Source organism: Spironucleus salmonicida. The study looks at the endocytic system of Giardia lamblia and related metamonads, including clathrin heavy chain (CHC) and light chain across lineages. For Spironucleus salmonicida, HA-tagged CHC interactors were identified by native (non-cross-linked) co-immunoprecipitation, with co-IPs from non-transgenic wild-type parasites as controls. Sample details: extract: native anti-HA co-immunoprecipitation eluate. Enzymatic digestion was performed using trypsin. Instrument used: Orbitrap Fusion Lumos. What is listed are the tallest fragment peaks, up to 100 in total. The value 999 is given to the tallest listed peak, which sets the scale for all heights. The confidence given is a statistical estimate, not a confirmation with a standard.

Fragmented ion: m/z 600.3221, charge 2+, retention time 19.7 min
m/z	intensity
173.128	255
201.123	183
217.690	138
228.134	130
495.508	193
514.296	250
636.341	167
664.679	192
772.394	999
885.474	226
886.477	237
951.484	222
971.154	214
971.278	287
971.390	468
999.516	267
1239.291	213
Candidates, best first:
* SLNLGSNPAAQK, probability 90%
Calculated mass: 1198.6306 Da
Matched intensity: 55%
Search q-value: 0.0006
Organism: Spironucleus salmonicida
Precursor neutral mass: 1198.630 Da
Fragment matches: 772.39 (y8), 999.52 (y10), 173.13 (a2), 514.30 (y5), 886.48 (y9 isotope), 885.47 (y9), 201.12 (b2), 228.13 (int. LN)